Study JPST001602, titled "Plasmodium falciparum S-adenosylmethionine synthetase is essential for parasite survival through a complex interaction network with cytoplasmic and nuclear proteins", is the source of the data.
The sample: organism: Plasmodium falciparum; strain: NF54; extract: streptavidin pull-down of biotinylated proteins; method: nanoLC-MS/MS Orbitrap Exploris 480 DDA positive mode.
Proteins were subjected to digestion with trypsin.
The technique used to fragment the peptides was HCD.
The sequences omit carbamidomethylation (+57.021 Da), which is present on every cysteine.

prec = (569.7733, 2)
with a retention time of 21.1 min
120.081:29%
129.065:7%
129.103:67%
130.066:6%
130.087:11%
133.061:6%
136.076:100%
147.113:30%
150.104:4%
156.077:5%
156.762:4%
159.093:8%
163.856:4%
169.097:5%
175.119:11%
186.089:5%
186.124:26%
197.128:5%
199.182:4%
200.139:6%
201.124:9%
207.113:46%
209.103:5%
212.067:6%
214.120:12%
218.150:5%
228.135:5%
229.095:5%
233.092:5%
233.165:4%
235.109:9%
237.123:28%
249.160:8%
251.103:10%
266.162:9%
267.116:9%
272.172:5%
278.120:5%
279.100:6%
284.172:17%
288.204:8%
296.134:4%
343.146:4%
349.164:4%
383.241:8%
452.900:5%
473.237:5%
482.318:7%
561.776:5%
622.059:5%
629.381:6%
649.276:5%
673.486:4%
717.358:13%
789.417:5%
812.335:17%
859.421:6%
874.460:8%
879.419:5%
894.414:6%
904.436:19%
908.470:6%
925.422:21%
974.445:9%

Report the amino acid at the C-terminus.
Lysine (K).

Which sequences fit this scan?
AYDCFVVHK
Assignment confidence: 99%
Alternatives: none

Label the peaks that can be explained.
120.081 (immonium F), 129.103 (y1-H2O+), 130.087 (y1-NH3+), 136.076 (immonium Y), 147.113 (y1+), 207.113 (a2+), 235.109 (b2+), 266.162 (y2-H2O+), 284.172 (y2+), 383.241 (y3+), 482.318 (y4+), 629.381 (y5+), 789.417 (y6+), 904.436 (y7+)

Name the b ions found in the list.
b2.

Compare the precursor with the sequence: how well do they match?
Calc. m/z 569.7711, error +3.8 ppm.

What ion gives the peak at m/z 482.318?
mz=482.318; ion=y4+; description=the last 4 residues (VVHK), charge 1+

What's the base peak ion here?
The annotation at m/z 136.076 is immonium Y, which stands for the immonium ion of tyrosine.